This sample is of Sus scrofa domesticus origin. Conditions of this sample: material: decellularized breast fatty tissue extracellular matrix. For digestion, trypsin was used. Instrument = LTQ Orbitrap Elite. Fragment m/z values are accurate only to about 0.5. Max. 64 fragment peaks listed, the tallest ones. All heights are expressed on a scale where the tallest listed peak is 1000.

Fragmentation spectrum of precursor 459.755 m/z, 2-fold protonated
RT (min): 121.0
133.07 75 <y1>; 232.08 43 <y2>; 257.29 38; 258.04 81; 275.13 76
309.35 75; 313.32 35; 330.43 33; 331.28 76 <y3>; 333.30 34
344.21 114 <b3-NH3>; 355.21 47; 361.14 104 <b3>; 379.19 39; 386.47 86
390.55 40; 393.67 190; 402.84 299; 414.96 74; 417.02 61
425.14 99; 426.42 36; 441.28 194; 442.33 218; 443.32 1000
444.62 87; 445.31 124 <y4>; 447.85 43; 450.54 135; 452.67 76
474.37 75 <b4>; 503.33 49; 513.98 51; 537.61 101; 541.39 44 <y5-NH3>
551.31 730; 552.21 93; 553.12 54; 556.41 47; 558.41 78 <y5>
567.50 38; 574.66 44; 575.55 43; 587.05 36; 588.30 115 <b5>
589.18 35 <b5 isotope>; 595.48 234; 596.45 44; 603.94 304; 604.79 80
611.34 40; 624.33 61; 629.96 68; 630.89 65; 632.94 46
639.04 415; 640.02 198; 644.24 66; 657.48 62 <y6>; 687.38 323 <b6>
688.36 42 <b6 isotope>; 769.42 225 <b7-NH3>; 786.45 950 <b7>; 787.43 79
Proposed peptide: NFVINVVN
How sure: 0.99
PTMs: none
Monoisotopic mass: 917.4971 Da
Backbone bonds with an ion: 6 of 7
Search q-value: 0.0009
Measured neutral mass: 917.495 Da
Peptide ends: one end was not made by the enzyme
Order not shown by the fragments: N1-F2